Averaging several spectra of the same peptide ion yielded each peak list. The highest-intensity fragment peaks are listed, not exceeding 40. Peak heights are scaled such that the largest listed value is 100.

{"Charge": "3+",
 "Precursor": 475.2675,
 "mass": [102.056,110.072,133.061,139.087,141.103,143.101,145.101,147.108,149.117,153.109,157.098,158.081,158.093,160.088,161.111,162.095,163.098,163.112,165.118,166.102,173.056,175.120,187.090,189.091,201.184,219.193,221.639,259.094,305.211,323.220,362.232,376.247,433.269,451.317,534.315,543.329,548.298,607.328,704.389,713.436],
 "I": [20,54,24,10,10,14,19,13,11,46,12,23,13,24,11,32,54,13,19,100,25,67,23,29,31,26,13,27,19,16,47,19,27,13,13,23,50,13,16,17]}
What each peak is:
175.120: y1
607.328: y5
362.232: b1
433.269: b2
548.298: b3
704.389: b5
158.093: y1-NH3
543.329: y5-CH4SO
713.436: y7-CH4SO
305.211: tag ion
First choice: (+304.21)-GADVGITM(+15.99)IAR
Estimated confidence: near certain, 99%
PTMs: an iTRAQ 8-plex tag on the N-terminus and oxidation on M8
Formula: C53[13C]7H106N17[15N]O19S
Calculated mass: 1422.7808 Da
Protein: NADH-quinone oxidoreductase subunit G (nuoG, P33602)
Residues: 524-534
Species: Escherichia coli
Order taken from the database: V4-G5, T7-A10

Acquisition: Source organism: Escherichia coli. Fragmentation technique: HCD.